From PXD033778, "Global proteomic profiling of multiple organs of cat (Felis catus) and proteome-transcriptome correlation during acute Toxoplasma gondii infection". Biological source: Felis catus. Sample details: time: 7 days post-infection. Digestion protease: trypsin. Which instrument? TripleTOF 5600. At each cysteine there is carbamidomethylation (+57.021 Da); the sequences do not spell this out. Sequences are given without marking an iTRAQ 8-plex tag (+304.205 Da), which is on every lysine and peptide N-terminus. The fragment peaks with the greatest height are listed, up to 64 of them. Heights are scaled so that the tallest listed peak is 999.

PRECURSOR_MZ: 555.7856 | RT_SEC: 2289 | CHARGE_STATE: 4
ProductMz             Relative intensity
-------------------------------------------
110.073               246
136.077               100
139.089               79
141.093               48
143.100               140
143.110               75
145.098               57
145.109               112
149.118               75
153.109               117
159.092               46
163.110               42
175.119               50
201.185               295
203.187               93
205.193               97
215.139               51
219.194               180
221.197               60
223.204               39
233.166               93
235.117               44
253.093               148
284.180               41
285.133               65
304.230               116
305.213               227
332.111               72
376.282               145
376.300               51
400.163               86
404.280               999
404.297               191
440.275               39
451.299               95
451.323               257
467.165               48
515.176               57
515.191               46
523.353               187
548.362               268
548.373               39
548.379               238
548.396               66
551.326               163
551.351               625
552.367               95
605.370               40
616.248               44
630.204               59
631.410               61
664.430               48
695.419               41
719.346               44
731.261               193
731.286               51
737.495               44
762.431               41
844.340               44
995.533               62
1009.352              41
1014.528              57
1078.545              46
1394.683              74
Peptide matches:
1. VFITDDFHDMM[Oxidation]PK	80%
2. VFITDDFHDM[Oxidation]MPK	20%
Too few site-determining ions to place the modification firmly.
Source protein: Histidine kinase/HSP90-like ATPase domain-containing protein (HSP90B1, A0ABI7Y6C6)
Neutral mass: 2219.113 Da
Peaks accounted for (top candidate): 404.28 = b1; 551.35 = b2; 451.32 = y1; 110.07 = immonium H; 305.21 = whole tag; 523.35 = a2; 376.28 = a1; 400.16 = internal-DFH; 1394.68 = b9; 332.11 = internal-TDD; 995.53 = b6; 631.41 = y3-CH4SO; 664.43 = b3; 1078.55 = y6; 515.19 = internal-DDFH; 695.42 = y3; 548.37 = y2